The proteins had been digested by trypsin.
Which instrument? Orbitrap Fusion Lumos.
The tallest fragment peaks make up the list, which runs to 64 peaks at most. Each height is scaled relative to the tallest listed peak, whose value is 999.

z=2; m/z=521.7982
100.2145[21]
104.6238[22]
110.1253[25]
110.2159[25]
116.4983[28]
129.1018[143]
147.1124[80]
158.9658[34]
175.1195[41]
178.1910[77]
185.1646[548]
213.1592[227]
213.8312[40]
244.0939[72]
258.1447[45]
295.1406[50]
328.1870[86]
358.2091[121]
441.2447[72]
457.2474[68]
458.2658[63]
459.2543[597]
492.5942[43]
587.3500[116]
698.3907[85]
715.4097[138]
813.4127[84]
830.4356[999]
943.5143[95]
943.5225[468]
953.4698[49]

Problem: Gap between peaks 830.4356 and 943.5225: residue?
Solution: gap=113.0869; residue=leucine or isoleucine (L/I); residue mass=113.0841

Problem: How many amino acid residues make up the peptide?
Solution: 9 residues in total.

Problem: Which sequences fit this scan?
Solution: VLDQKPSQK - 99%

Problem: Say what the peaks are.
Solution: y(7) at 830.4356; y(4) at 459.2543; a(2) at 185.1646; y(8) at 943.5225; b(2) at 213.1592; y(1)-H2O at 129.1018; y(6) at 715.4097; y(6)^2 at 358.2091; y(5) at 587.3500; b(3) at 328.1870; y(6)-NH3 at 698.3907; y(7)-NH3 at 813.4127; y(1) at 147.1124; int(DQ) at 244.0939; y(4)-H2O at 441.2447; y(2)-NH3 at 258.1447

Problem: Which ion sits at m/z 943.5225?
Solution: The signal at m/z 943.5225 is annotated y(8): the last 8 residues (LDQKPSQK), charge 1+.

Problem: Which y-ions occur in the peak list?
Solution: y1, y4, y5, y6, y7 and y8.

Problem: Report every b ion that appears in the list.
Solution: b2 and b3.